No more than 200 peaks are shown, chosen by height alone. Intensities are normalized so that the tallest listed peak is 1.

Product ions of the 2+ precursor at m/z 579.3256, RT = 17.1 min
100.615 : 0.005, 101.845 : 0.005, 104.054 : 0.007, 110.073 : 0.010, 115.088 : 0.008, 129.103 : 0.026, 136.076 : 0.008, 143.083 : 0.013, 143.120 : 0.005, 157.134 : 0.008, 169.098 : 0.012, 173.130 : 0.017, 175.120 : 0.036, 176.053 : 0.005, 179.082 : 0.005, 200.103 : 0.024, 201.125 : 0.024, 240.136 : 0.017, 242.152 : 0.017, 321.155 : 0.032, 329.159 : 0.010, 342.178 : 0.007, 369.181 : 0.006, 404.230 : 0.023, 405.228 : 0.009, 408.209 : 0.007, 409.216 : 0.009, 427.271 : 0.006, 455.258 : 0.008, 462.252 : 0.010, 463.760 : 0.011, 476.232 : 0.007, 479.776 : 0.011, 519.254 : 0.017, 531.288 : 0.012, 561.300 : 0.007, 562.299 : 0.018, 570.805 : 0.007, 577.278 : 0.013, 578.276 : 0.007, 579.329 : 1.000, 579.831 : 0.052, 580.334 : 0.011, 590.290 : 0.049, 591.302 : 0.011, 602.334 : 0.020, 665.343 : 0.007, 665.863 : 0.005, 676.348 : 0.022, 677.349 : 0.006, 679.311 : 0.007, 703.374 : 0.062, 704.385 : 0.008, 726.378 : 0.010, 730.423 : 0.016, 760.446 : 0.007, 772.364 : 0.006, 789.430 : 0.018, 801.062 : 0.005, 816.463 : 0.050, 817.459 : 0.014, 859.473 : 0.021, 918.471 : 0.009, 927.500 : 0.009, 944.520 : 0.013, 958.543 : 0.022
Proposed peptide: AAAQLLADGTAR (prob. 90%)
Modifications: none; Elemental formula: C48H84N16O17; Precursor mass error: +14.3 ppm; Explained intensity: 17%; Cleavages seen: 8 of 11; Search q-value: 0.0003; Neutral mass: 1156.637 Da; Order not fixed by the main ion series: G9-A11
Matched peaks: 115.088 (a2); 143.083 (b2); 175.120 (y1); 342.178 (b4); 404.230 (y4); 427.271 (a5); 455.258 (b5); 463.760 (y9-H2O++); 519.254 (y5); 570.805 (p-NH3++); 590.290 (y6); 703.374 (y7); 816.463 (y8); 817.459 (y8 isotope); 927.500 (y9-NH3); 944.520 (y9)

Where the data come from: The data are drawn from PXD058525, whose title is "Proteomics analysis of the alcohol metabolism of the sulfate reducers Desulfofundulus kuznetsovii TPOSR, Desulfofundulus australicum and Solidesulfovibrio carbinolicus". Proteolytic enzyme: trypsin. Fragmentation was carried out by HCD, with Orbitrap Exploris 480 as the instrument.